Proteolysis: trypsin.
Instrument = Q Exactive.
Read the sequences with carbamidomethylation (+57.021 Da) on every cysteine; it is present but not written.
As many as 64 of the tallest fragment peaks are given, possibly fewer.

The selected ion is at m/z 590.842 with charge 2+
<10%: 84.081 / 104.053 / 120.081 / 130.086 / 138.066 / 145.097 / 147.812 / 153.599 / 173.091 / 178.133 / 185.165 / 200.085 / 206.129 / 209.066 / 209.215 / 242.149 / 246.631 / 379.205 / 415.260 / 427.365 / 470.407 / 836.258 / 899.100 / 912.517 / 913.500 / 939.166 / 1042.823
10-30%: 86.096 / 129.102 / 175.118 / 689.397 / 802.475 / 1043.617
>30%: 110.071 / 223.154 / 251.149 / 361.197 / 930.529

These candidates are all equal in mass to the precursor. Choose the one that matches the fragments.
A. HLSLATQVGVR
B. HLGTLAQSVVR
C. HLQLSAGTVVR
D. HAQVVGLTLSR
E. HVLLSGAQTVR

Choose C, HLQLSAGTVVR. The matched b and y ions number 4 for A, 5 for B, 7 for C, 2 for D and 2 for E.

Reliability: very strong
Fragment ions: 175.118: y1, 689.397: y7, 802.475: y8, 930.529: y9, 1043.617: y10, 251.149: b2, 379.205: b3, 912.517: y9-H2O, 913.500: y9-NH3, 361.197: b3-H2O, 223.154: a2, 242.149: internal LQ, 86.096: imm. L/I, 110.071: imm. H